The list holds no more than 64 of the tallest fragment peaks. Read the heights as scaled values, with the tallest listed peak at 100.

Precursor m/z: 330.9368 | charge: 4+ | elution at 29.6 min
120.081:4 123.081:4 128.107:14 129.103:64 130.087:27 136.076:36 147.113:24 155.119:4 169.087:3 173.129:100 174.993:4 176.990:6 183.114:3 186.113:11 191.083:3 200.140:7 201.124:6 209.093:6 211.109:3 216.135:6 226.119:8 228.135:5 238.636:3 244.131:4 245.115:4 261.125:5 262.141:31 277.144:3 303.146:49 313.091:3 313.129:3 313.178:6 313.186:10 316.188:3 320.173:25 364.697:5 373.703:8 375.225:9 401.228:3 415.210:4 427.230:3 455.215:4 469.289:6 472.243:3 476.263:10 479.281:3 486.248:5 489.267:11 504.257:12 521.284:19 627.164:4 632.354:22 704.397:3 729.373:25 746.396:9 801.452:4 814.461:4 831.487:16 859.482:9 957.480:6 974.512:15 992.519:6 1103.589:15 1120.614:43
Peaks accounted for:
y1 147.113
y2 262.141
y3 375.225
y4 489.267
y6 704.397
y7 801.452
y7++ 401.228
y8++ 479.281
y9 1120.614
b2 201.124
y1-H2O 129.103
y1-NH3 130.087
y2-H2O 244.131
y2-NH3 245.115
y4-NH3 472.243
y9-NH3 1103.589
b2-H2O 183.114
b7-H2O 814.461
a2 173.129
int. NL-CO 200.140
int. SK 216.135
int. NL 228.135
int. PSK 313.186
int. YR 320.173
int. PSKN 427.230
int. RPSK 469.289
int. YRPS 504.257
imm Y 136.076
Peptide: SIYRPSKNLDK (very high, 99%)
Explained intensity: 60% | Cleavages seen: 8 of 10 | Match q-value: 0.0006 | Protein: SNW domain-containing protein 1 (SNW1, Q13573) | Location: 446-456 | Protein's organism: Homo sapiens | Precursor neutral mass: 1319.718 Da

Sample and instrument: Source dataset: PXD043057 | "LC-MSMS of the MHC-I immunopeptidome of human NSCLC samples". The material is from Homo sapiens. The sample: material: lung tumor tissue; clinical group: non-small cell lung carcinoma; extract: MHC class I immunoprecipitation (W6/32), eluted peptides. The workflow contained no protease digestion step. Recorded on orbitrap.